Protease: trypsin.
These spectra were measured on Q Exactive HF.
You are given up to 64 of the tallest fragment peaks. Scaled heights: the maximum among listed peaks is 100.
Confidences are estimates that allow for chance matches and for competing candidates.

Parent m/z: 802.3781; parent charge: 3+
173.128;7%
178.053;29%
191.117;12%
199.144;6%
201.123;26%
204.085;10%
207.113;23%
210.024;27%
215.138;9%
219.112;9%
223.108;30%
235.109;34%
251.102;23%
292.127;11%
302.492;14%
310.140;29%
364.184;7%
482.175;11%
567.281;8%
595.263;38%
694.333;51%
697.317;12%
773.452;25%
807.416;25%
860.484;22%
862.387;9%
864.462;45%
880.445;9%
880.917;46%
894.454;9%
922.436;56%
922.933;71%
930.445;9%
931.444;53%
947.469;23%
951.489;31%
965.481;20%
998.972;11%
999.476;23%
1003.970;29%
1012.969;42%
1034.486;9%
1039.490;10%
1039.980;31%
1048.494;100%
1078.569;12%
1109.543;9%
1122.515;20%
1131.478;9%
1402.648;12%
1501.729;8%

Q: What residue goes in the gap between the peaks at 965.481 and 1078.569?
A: Gap: 113.088 | Match: leucine or isoleucine (L/I) | Residue mass: 113.084

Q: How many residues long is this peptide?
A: 23 residues long.

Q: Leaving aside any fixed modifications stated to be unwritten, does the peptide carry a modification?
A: Yes. To be listed: carbamidomethylation on C1.

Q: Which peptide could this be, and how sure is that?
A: C[+57.0215]SPHLVLSALTSDNHGATYAFSG (confidence 99%)

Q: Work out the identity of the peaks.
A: 310.140 -> y3, 482.175 -> b4, 595.263 -> b5, 694.333 -> b6, 807.416 -> b7, 894.454 -> b8, 965.481 -> b9, 1078.569 -> b10, 880.917 -> b17++, 931.444 -> b18++, 1012.969 -> b19++, 1048.494 -> b20++, 292.127 -> y3-H2O, 947.469 -> b9-H2O, 922.436 -> b18-H2O++, 922.933 -> b18-NH3++, 1003.970 -> b19-H2O++, 1039.490 -> b20-H2O++, 1039.980 -> b20-NH3++, 173.128 -> int. LS-CO, 191.117 -> int. AF-CO, 201.123 -> int. LS, 207.113 -> int. YA-CO, 215.138 -> int. LT, 219.112 -> int. AF, 235.109 -> int. YA

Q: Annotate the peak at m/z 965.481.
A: The peak at m/z 965.481 belongs to b9, i.e. the first 9 residues (CSPHLVLSA), charge 1+.